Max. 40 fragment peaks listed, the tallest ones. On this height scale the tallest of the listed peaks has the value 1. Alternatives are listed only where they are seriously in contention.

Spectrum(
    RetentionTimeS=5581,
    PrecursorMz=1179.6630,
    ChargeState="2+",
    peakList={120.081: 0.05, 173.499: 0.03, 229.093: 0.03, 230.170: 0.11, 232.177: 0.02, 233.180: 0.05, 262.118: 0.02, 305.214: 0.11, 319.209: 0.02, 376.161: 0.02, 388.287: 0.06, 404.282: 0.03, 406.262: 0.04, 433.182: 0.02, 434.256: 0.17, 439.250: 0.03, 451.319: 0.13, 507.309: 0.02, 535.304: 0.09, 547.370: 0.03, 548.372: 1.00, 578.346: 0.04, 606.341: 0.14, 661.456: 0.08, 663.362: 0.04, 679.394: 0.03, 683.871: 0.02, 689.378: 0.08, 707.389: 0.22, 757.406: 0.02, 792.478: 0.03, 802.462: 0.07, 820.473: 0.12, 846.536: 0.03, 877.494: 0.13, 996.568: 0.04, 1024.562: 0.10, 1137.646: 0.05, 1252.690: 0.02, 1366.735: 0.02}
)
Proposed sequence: (tmtpro)-ETATIGFINNFGQIPK(tmtpro) (0.99)
Modified residues: a TMTpro tag on the N-terminus and a TMTpro tag on K16 | Elemental formula: C96[13C]14H174N22[15N]4O30 | Monoisotopic mass: 2357.3240 Da | Intensity explained: 86% | Measured neutral mass: 2357.311 Da
Marked peaks: {"548.372": "y2", "707.389": "b4", "434.256": "b1", "606.341": "b3", "451.319": "y1", "877.494": "b6", "820.473": "b5", "305.214": "intact tag", "1024.562": "b7", "535.304": "b2", "661.456": "y3", "689.378": "b4-H2O", "802.462": "b5-H2O", "1137.646": "b8", "120.081": "imm F", "996.568": "a7", "406.262": "a1", "578.346": "a3", "792.478": "a5", "846.536": "y5", "679.394": "a4", "229.093": "int. NN", "376.161": "int. NNF", "507.309": "a2", "262.118": "int. NF", "433.182": "int. NNFG"}

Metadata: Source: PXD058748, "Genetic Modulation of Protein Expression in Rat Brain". Taxonomy: Rattus norvegicus. Recorded for this sample: material: whole brain. The proteins underwent trypsin digestion. Which instrument and fragmentation? Orbitrap Fusion and HCD.